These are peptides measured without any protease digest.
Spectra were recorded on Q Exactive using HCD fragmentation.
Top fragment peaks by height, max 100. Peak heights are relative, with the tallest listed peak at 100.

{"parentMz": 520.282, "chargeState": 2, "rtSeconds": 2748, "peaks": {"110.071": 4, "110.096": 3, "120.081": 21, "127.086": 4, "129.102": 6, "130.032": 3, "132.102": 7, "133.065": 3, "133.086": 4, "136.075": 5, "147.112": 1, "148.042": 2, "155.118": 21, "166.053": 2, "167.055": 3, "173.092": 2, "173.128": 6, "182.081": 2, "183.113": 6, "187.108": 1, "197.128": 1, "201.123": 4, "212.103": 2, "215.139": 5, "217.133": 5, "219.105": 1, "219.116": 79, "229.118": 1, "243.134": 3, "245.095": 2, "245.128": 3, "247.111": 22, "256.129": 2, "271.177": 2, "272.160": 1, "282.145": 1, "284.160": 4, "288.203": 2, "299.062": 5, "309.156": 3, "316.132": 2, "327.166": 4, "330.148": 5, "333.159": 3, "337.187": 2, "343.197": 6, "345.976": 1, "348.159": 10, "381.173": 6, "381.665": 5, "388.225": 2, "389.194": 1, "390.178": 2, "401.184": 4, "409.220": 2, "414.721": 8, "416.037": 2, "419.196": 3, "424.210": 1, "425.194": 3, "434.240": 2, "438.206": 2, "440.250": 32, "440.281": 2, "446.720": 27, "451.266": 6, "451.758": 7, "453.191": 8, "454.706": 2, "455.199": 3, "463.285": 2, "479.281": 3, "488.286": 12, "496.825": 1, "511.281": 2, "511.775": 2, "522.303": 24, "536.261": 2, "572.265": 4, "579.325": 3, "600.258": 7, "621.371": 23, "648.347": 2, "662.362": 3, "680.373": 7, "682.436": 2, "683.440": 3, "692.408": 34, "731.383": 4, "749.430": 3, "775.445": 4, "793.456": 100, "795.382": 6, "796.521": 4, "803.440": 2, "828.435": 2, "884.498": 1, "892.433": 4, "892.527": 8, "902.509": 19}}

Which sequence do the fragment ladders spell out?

Converting the precursor at m/z 520.282 (2+) to neutral mass gives 1038.549 Da.

The y ladder begins at 19.018 (water plus a proton) and is read from the C-terminus:
y1 132.102: +113.084 = L/I
y2 288.203: +156.101 = R
y3 451.266: +163.063 = Y
y4 522.303: +71.037 = A
y5 621.371: +99.068 = V
y6 692.408: +71.037 = A
y7 793.456: +101.048 = T
y8 892.527: +99.071 = V
Gap between the last y ion and the whole peptide (MH+): 147.03 = M(+15.99)

Start at 1.007 (a proton) and follow the b series from the N-terminus:
b2 247.111: +246.104 = a mass that would fit M(+15.99) + V
b3 348.159: +101.048 = T
b4 419.196: +71.037 = A

M(ox)VTAVAYRL is the matched peptide, and its calculated mass is 1038.553 Da. The mass differences alone cannot distinguish L from I.

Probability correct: 0.99
Annotated peaks: {"y1": 132.102, "imm Y": 136.075, "internal TA": 173.092, "internal VT-CO": 173.128, "b2-CH4SO": 183.113, "internal VT": 201.123, "a2": 219.116, "b2": 247.111, "y2-NH3": 271.177, "internal VTA": 272.160, "b3-CH4SO": 284.160, "y2": 288.203, "b3-H2O": 330.148, "b3": 348.159, "y7-H2O++": 388.225, "b4-H2O": 401.184, "b4": 419.196, "y3-NH3": 434.240, "y3": 451.266, "parent-CH4SO++": 488.286, "parent-H2O++": 511.281, "parent-NH3++": 511.775, "y4": 522.303, "y5": 621.371, "y6": 692.408, "y7-H2O": 775.445, "y7": 793.456, "y8": 892.527}
Likely co-fragmented peptide: FPM(ox)AHPPNL/2 at m/z 520.25, with b2 245.128, y3 343.197, y4 440.250, b5 600.258, y6 648.347, y7 795.382, y8 892.433